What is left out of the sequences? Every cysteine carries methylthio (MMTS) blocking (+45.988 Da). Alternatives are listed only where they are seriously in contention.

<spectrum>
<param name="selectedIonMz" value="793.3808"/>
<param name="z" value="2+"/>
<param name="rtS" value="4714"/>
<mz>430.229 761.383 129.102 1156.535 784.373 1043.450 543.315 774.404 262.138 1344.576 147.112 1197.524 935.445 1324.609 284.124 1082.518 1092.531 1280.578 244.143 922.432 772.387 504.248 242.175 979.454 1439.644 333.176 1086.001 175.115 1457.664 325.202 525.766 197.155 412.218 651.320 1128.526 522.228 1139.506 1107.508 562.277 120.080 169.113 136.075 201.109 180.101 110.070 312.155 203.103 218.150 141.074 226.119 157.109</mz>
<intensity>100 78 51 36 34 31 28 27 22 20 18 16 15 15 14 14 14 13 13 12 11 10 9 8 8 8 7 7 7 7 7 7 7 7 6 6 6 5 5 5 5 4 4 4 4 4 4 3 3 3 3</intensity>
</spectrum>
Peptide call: KIM(ox)DFYNDLPADK (prob. 99%)
Modifications: oxidation on M3 | Chemical formula: C71H108N16O23S | Bond coverage: 11 of 12 | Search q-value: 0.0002 | Source protein: F-BAR domain-containing protein (HPBE_LOCUS9834, A0A3P7ZEG5) | Taxon: Heligmosomoides polygyrus | Neutral mass: 1584.747 Da | Termini: one end was not made by the enzyme
Fragment ions: 120.080 [Imm-F]; 129.102 [y1-18]; 136.075 [Imm-Y]; 147.112 [y1]; 262.138 [y2]; 284.124 [internal PAD]; 333.176 [y3]; 412.218 [y4-18]; 430.229 [y4]; 504.248 [b4]; 522.228 [b8^2+]; 543.315 [y5]; 651.320 [b5]; 761.383 [p-64^2+]; 772.387 [y7]; 784.373 [p-18^2+]; 935.445 [y8]; 979.454 [b8-64]; 1043.450 [b8]; 1082.518 [y9]; 1092.531 [b9-64]; 1139.506 [b9-17]; 1156.535 [b9]; 1197.524 [y10]; 1280.578 [y11-64]; 1324.609 [b11]; 1344.576 [y11]; 1439.644 [b12]; 1457.664 [y12]

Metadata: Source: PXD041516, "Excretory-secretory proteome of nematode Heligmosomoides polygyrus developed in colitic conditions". This one is from Heligmosomoides polygyrus bakeri. Sample details: material: excretory-secretory products; time: L4 stage (6 days post infection). Protein digestion was performed with trypsin. The data come from LTQ Orbitrap Elite.